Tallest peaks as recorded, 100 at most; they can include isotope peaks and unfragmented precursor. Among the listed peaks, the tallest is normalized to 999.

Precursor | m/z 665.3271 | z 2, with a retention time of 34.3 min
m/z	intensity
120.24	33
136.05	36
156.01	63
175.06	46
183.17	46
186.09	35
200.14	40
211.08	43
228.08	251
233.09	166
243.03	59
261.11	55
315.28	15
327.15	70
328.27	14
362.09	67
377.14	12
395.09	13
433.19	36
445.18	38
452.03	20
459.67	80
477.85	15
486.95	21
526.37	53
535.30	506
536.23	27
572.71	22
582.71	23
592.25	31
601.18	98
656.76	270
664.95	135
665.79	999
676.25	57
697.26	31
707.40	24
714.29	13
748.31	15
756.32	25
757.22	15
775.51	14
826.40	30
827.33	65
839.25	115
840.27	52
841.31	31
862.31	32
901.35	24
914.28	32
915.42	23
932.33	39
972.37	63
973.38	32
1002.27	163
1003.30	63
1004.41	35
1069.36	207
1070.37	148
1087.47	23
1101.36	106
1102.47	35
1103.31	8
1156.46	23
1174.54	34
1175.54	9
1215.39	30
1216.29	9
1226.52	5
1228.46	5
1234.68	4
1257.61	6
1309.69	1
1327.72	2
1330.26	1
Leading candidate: FLPSELREDSH (confident, 99%)
Theoretical neutral mass: 1328.6361 Da | Precursor mass error: +2.7 ppm | Measured neutral mass: 1328.640 Da | Order not shown by the fragments: F1-L2, L6-D9
Annotation:
| m/z | ion |
|---|---|
| 156.01 | y1 |
| 243.03 | y2 |
| 756.32 | y6 |
| 972.37 | y8 |
| 1069.36 | y9 |
| 535.30 | y9++ |
| 261.11 | b2 |
| 445.18 | b4 |
| 1087.47 | b9 |
| 1174.54 | b10 |
| 526.37 | y9-H2O++ |
| 826.40 | b7-NH3 |
| 1156.46 | b10-H2O |
| 233.09 | a2 |
| 757.22 | y6 iso1 |
| 973.38 | y8 iso1 |
| 1070.37 | y9 iso1 |
| 1175.54 | b10 iso1 |

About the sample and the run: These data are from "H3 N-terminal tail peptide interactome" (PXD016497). Derived from Xenopus laevis. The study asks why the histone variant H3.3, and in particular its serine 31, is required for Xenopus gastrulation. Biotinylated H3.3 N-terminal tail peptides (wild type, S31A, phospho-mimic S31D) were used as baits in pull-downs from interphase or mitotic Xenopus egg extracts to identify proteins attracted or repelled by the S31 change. Recorded for this sample: material: egg extract; extract: biotinylated H3.3 N-terminal tail peptide pull-down, streptavidin beads. Peptides were produced with trypsin as the protease. Tandem mass spectra were obtained on Orbitrap Fusion by means of HCD fragmentation. Expect fragment mass errors of up to 0.5 m/z.